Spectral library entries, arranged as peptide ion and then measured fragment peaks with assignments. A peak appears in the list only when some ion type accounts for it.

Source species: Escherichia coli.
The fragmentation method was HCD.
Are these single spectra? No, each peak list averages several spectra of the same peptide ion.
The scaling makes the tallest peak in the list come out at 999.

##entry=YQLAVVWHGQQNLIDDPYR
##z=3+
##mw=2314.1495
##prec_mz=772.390
#m/z	相対強度	帰属
101.071	60	Q immonium
110.071	130	H immonium
136.076	999	Y immonium
143.118	125	int(AV-CO)
157.133	31	int(LA-CO)
159.092	87	W immonium
171.113	85	int(AV)
175.119	180	y1
185.128	67	int(LA)
200.139	34	int(NL-CO)
201.123	51	int(ID-CO)
228.134	41	int(NL)
229.118	54	int(ID)
242.150	51	int(QL)
264.134	44	a2
270.181	65	int(AVV)
275.102	156	b2-NH3
284.197	92	int(LAV)
292.129	649	b2
313.187	41	int(QLA)
324.145	58	y5-H2O^2+
405.212	125	b3
423.213	33	int(VWH)
435.234	667	y3
476.250	52	b4
550.261	170	y4
665.287	102	y5
728.351	174	y12^2+
778.372	121	y6
821.390	202	y13^2+
870.927	99	y14^2+
920.462	229	y15^2+
955.979	175	y16^2+
1005.505	70	y8
1012.520	290	y17^2+
1068.034	45	y18-NH3^2+
1318.639	215	y11
1455.698	90	y12
END
Confidence: almost certain, 99%

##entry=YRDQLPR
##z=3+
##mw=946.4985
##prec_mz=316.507
#m/z	相対強度	帰属
70.065	183	P immonium
84.045	143	Q-NH3 immonium
86.097	999	L/I immonium
136.076	287	Y immonium
175.119	557	y1
272.172	865	y2
435.197	215	b3
563.255	171	b4
END
Confidence: almost certain, 99%

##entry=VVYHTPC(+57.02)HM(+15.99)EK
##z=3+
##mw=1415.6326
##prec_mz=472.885
#m/z	相対強度	帰属
110.072	468	H immonium
129.102	229	y1-H2O
136.076	226	Y immonium
147.113	112	y1
171.149	999	a2
199.144	242	b2
239.114	240	int(HT)
273.135	108	int(YH-CO)
301.130	763	int(YH)
400.198	132	int(VYH)
402.177	232	int(YHT)
423.191	80	y3
519.218	150	y8-H2O^2+
528.223	124	y8^2+
560.249	113	y4
600.749	159	y9-H2O^2+
609.755	160	y9^2+
753.333	243	y6-CH4SO
817.332	487	y6
854.380	157	y7-CH4SO
918.379	251	y7
END
Confidence: almost certain, 99%

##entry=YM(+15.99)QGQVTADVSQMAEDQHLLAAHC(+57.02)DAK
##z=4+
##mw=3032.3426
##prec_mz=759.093
#m/z	相対強度	帰属
129.102	716	y1-H2O
130.086	301	y1-NH3
136.076	999	Y immonium
145.097	196	int(TA-CO)
147.113	595	y1
173.092	454	int(TA)
187.108	593	int(VS)
201.123	272	y2-NH3
215.103	196	int(DV)
216.098	815	int(SQ)
218.150	669	y2
247.108	100	y4^2+
276.102	157	int(M(+15.99)Q)
288.119	999	int(TAD)
311.106	540	b2
314.146	318	int(QGQ)
333.177	212	y3
347.138	203	int(SQM)
439.163	294	b3
461.182	164	int(M(+15.99)QGQ)
493.208	680	y4
496.187	213	b4
560.249	230	b5-CH4SO
607.219	172	b5-NH3
624.242	935	b5
630.266	653	y5
659.315	212	b6-CH4SO
701.303	586	y6
706.288	226	b6-NH3
723.312	918	b6
754.348	212	y13^2+
772.340	874	y7
789.870	601	y14^2+
806.351	219	b7-H2O
855.389	555	y15^2+
885.424	881	y8
910.909	329	y16-NH3^2+
962.937	531	y17^2+
998.510	574	y9
1010.424	792	b9
1135.569	385	y10
END
Confidence: almost certain, 99%

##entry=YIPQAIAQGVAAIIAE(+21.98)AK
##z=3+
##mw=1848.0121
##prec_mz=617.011
#m/z	相対強度	帰属
101.071	54	Q immonium
129.102	196	y1-H2O
130.086	146	y1-NH3
136.076	999	Y immonium
147.113	236	y1
198.124	116	int(PQ-CO)
200.139	42	y2-H2O
201.124	33	y2-NH3
218.150	301	y2
226.119	349	int(PQ)
249.160	761	a2
277.155	70	b2
297.156	320	int(PQA)
440.211	32	y4
481.278	35	int(PQAIA)
553.294	35	y5
582.325	32	y12^2+
674.385	60	y14^2+
729.905	40	y15-NH3^2+
737.420	43	y7
738.415	77	y15^2+
786.940	81	y16^2+
808.454	98	y8
964.539	143	y10
1092.603	89	y11
1163.640	198	y12
1276.726	75	y13
1347.762	117	y14
END
Confidence: almost certain, 99%